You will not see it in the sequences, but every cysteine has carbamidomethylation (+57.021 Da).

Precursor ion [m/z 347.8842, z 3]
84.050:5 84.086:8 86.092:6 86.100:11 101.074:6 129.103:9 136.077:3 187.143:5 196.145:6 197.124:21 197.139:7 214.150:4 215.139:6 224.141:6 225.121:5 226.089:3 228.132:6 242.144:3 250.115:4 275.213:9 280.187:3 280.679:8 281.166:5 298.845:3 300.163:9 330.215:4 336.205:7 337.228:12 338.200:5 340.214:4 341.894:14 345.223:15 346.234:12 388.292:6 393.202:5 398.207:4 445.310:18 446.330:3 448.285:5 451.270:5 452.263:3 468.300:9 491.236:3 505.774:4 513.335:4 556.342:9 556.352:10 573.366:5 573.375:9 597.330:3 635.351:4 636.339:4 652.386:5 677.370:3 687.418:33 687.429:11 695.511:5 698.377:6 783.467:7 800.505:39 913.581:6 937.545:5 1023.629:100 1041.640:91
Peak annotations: 275.21: y2 +KK; 388.29: y3 +I; 445.31: y4 +G; 573.38: y5 +Q; 687.42: y6 +N; 800.51: y7 +L; 913.58: y8 +L; 597.33: b5; 129.10: y1-H2O; 556.34: y5-NH3; 783.47: y7-NH3; 224.14: b2-H2O; 225.12: b2-NH3; 337.23: b3-H2O; 451.27: b4-H2O; 636.34: b6-H2O; 1041.64: precursor
Putative IDs:
#1 QLLNQGIKK, 99%
Modified residues: none; Calculated mass: 1040.6342 Da; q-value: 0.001; Precursor neutral mass: 1040.631 Da; Order taken from the database: none

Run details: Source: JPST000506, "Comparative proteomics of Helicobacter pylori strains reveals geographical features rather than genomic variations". Recorded for this sample: organism: Helicobacter pylori. The protease here was trypsin.